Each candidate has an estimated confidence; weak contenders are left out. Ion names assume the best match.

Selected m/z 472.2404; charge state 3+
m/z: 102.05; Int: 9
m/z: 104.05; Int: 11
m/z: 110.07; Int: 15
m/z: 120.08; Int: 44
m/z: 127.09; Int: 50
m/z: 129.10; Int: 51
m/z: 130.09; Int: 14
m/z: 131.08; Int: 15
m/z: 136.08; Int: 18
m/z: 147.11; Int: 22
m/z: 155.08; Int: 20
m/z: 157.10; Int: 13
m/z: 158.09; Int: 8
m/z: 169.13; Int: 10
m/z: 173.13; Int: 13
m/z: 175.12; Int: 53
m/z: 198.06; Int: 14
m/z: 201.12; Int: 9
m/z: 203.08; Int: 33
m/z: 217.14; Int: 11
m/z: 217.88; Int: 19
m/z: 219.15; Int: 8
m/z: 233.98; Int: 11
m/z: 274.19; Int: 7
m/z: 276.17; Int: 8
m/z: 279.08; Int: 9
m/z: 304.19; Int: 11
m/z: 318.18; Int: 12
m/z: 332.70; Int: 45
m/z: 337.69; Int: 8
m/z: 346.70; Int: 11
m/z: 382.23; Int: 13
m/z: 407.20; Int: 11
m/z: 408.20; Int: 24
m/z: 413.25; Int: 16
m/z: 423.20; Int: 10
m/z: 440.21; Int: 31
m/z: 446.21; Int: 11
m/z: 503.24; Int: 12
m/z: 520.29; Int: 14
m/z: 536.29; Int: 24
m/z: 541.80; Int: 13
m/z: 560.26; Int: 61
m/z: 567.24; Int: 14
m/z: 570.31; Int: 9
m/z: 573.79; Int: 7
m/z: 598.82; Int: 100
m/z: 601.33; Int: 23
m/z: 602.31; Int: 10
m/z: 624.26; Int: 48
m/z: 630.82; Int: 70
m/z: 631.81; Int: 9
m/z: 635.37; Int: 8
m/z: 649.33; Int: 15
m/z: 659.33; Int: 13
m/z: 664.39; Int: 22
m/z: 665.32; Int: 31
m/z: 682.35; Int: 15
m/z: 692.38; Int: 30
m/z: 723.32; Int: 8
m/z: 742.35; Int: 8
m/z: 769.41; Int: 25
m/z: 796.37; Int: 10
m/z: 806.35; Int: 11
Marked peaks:
175.12,y1 +R
567.24,y5
624.26,y6 +G
723.32,y7 +V
573.79,y11++
602.31,y12++ +G
630.82,y13++ +G
155.08,b2 +GP
692.38,b8
346.70,b8++
158.09,y1-NH3
446.21,y4-CH4SO
503.24,y5-CH4SO
560.26,y6-CH4SO
659.33,y7-CH4SO
541.80,y11-CH4SO++
570.31,y12-CH4SO++
598.82,y13-CH4SO++
337.69,b8-H2O++
127.09,a2
664.39,a8
104.05,imm(M)
Likeliest peptide: GPGGPRGIVGGGM(+15.99)MR
Estimated probability: 55%
Not ruled out: GPGGPRGIVGGGMM(+15.99)R, probability 40%
Too few site-determining ions to place the modification firmly.
Source protein: Ras GTPase-activating protein-binding protein 2 (G3bp2, P97379)
Location: 433-447
Measured neutral mass: 1413.699 Da

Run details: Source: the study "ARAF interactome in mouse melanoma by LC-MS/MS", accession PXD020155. Species sampled: Mus musculus. The sample: strain: NRAS-mutated mouse melanoma cells; material: cultured melanoma cells; medium: HAM F-12 with 10% fetal bovine serum; extract: anti-ARAF immunoprecipitation, on-bead tryptic digest. Peptides were produced with trypsin as the protease. Which instrument and fragmentation? Q Exactive HF-X and HCD.